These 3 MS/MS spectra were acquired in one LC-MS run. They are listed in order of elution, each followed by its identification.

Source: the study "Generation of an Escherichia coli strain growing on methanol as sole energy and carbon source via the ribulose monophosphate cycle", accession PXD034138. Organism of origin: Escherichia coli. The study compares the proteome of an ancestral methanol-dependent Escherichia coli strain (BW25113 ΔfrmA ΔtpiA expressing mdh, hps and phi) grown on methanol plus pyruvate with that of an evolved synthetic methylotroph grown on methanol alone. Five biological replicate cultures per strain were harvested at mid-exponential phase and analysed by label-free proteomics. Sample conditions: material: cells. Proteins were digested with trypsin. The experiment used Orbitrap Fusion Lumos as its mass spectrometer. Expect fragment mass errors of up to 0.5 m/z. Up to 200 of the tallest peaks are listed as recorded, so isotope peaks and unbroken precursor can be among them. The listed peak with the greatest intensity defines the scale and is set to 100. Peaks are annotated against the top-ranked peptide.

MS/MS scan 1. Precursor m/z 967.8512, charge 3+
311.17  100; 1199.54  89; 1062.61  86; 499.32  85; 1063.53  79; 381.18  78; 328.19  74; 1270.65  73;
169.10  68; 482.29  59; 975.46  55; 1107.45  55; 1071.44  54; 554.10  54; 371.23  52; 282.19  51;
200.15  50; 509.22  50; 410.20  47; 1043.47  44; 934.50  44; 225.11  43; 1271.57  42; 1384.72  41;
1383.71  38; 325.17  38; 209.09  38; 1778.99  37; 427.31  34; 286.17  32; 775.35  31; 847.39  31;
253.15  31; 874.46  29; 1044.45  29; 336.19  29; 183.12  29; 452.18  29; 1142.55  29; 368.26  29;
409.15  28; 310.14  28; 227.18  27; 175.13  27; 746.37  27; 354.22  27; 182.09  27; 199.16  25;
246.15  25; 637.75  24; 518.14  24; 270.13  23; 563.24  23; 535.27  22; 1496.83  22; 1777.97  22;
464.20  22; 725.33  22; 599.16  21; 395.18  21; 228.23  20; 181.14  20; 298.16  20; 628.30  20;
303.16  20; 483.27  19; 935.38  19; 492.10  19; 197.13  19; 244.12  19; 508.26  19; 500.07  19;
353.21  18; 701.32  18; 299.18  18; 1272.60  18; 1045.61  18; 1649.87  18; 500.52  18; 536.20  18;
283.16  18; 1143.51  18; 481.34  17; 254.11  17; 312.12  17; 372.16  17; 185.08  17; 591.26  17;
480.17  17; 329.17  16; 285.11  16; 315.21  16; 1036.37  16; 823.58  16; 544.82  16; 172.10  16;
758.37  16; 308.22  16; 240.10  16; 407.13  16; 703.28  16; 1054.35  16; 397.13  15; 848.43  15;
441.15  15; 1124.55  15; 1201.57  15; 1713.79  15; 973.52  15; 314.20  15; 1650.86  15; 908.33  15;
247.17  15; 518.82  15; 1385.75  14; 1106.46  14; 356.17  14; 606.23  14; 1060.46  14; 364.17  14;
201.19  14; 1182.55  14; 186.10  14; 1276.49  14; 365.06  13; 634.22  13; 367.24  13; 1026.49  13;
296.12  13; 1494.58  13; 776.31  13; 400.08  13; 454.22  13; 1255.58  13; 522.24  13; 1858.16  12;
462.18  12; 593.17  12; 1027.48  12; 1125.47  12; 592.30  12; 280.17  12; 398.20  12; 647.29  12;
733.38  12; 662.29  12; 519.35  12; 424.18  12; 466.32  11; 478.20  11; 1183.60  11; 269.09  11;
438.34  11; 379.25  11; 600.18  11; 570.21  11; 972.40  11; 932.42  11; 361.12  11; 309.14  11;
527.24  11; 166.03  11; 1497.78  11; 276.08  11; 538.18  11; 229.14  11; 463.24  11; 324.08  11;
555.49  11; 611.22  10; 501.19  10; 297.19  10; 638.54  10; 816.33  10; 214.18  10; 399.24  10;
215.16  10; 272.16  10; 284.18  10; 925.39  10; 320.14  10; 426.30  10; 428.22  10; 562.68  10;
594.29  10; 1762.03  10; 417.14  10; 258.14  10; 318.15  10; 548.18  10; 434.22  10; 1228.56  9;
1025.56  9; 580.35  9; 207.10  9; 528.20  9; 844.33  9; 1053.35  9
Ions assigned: 303.16 y2+ +RK; 499.32 y4+ +PV; 628.30 y5+ +E; 775.35 y6+ +F; 874.46 y7+ +V; 975.46 y8+ +T; 1062.61 y9+ +S; 1199.54 y10+ +H; 1270.65 y11+ +A; 1383.71 y12+ +I; 1496.83 y13+ +I; 1777.97 y16+ +PAL; 200.15 b2+ +QA; 328.19 b3+ +Q; 427.31 b4+ +V; 925.39 b8+; 1053.35 b9+ +Q; 527.24 b9++; 1124.55 b10+ +A; 703.28 b13++ +PAL; 286.17 y2-NH3+; 481.34 y4-H2O+; 482.29 y4-NH3+; 758.37 y6-NH3+; 182.09 b2-H2O+; 310.14 b3-H2O+; 409.15 b4-H2O+; 410.20 b4-NH3+; 508.26 b5-H2O+; 509.22 b5-NH3+; 908.33 b8-NH3+; 1106.46 b10-H2O+; 1107.45 b10-NH3+; 172.10 a2+; 428.22 b4+ M+1; 483.27 y4-NH3+ M+1; 776.31 y6+ M+1; 1125.47 b10+ M+1; 1271.57 y11+ M+1; 1384.72 y12+ M+1; 1497.78 y13+ M+1
Interpretation: QAQVVM(+15.99)HDQAPALIIAHSTVFEPVRK - near certain
Error: -0.5 ppm | From protein: Dipeptide-binding protein (dppA, P23847)

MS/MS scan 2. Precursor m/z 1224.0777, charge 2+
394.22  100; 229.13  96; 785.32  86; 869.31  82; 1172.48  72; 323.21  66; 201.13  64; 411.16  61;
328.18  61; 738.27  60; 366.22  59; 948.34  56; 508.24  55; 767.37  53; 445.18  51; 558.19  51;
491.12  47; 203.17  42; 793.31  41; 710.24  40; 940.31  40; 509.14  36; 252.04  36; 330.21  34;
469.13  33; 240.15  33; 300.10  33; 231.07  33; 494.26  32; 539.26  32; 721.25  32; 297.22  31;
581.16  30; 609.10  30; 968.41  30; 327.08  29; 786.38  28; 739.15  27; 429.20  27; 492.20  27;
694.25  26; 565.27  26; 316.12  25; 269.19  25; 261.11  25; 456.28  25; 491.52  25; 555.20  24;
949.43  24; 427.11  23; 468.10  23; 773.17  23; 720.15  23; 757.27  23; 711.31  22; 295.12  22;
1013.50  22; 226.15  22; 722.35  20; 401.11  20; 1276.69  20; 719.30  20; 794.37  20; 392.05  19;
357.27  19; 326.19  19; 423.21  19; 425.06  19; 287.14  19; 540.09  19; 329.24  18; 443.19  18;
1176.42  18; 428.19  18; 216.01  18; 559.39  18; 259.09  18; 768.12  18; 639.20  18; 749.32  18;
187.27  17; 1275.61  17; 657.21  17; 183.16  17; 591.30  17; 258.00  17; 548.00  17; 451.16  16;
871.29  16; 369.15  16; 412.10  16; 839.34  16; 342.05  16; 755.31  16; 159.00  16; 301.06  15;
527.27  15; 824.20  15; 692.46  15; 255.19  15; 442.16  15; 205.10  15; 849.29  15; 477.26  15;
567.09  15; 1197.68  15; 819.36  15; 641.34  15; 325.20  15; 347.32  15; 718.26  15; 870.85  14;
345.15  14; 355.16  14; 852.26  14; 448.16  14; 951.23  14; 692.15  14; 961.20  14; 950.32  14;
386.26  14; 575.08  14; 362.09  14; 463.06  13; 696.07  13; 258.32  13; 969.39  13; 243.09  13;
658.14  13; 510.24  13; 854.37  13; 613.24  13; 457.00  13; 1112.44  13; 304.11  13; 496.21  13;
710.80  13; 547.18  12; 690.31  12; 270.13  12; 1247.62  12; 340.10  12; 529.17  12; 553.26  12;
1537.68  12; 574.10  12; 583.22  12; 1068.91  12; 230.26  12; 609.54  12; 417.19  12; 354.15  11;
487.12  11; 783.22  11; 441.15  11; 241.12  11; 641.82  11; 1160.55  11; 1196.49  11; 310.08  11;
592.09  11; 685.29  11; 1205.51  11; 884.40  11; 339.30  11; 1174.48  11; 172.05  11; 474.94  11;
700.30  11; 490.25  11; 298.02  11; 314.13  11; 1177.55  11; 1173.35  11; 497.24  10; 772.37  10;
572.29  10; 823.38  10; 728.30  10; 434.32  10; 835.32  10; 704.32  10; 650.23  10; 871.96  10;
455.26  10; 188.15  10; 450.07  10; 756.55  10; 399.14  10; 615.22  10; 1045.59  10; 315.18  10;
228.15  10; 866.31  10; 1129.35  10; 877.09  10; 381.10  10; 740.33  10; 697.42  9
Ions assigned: 205.10 y2+ +GE; 304.11 y3+ +V; 1172.48 y12+; 229.13 b2+ +ID; 300.10 b3+ +A; 429.20 b4+ +E; 558.19 b5+ +E; 785.32 b7+ +KV; 948.34 b8+ +Y; 1176.42 b10+ +PM; 1275.61 b11+ +V; 411.16 b4-H2O+; 767.37 b7-H2O+; 201.13 a2+; 401.11 a4+; 412.10 b4-H2O+ M+1; 559.39 b5+ M+1; 786.38 b7+ M+1; 949.43 b8+ M+1; 1173.35 y12+ M+1; 1177.55 b10+ M+1
Interpretation: IDAEEKVYPMVPPGAANTEMVGE - very likely
Error: +0.5 ppm | From protein: Acetolactate synthase isozyme 1 large subunit (ilvB, P08142)

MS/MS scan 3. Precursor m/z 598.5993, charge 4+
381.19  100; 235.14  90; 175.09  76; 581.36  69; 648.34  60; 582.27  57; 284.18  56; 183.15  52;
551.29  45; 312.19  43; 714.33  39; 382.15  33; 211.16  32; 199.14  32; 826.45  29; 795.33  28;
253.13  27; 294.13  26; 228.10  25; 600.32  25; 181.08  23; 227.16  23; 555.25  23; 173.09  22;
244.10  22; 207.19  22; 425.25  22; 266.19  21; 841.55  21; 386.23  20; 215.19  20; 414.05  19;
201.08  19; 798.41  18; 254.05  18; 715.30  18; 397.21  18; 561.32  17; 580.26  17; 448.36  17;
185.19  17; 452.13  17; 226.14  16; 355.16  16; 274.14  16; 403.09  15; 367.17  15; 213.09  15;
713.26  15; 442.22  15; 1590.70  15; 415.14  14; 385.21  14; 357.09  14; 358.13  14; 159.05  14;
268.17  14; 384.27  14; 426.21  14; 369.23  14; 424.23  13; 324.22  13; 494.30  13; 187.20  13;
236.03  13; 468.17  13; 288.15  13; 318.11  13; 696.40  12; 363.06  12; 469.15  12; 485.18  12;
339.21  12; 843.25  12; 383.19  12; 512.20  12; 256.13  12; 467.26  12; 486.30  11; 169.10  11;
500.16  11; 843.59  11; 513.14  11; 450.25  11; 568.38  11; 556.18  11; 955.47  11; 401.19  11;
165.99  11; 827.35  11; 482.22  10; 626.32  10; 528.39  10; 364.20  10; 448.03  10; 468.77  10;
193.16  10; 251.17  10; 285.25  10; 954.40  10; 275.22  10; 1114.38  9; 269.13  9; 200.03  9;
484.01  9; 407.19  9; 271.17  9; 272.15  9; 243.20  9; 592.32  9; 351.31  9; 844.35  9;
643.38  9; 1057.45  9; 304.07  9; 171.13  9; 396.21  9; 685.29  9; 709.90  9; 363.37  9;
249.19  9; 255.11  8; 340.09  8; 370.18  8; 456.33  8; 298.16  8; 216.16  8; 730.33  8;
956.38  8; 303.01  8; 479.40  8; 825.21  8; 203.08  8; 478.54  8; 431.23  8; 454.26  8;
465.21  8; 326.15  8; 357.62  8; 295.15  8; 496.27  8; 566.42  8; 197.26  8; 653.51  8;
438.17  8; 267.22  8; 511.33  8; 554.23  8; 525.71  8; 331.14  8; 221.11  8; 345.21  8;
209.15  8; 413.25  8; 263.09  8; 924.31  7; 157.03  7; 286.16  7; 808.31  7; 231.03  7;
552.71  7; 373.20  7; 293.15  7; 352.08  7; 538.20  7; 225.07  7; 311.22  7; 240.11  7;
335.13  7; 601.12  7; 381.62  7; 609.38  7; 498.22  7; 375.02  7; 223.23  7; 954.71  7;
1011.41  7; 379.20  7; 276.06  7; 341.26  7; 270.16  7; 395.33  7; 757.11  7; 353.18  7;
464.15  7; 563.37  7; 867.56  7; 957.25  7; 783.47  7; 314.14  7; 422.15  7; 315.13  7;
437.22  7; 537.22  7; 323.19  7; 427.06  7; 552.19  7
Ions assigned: 284.18 y2+ +HK; 381.19 y3+ +P; 494.30 y4+ +L; 551.29 y5+ +G; 714.33 y6+ +Y; 1057.45 y9+ +TLE; 783.47 y14++; 201.08 b2+ +LS; 826.45 b8+; 183.15 b2-H2O+; 311.22 b4-H2O+; 173.09 a2+; 244.10 a3+; 696.40 y6-H2O+ or b7-NH3+; 552.19 y5+ M+1; 715.30 y6+ M+1; 827.35 b8+ M+1
Interpretation: LSAGDRLIKPLLGTLEYGLPHK - near certain
Error: -0.2 ppm | From protein: Mannitol-1-phosphate 5-dehydrogenase (mtlD, P09424)